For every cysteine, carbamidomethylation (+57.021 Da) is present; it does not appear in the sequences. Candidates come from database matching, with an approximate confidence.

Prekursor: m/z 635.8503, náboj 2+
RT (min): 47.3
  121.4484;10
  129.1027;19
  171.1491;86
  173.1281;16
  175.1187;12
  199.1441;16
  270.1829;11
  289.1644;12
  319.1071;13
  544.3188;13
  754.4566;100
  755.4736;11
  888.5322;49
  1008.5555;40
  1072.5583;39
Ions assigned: 171.15 [a2]; 175.12 [y1]; 199.14 [b2]; 289.16 [y3]; 319.11 [internal GGGM[+15.9949]]; 544.32 [y6]; 754.46 [y8]; 1008.56 [y12-CH4SO]; 1072.56 [y12]
Peptide: VVGGGM[+15.9949]PLAALGGR [90%]
Formula: C54H95N17O16S
Precursor error: -0.2 ppm
Matched intensity: 74%
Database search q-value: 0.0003
Order taken from the database: G3-M6, P7-L8, A9-L11

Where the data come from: The sample material stems from Microbacterium sp. Recorded for this sample: strain: HG3. The protease used was trypsin. Acquisition was done on Q Exactive HF.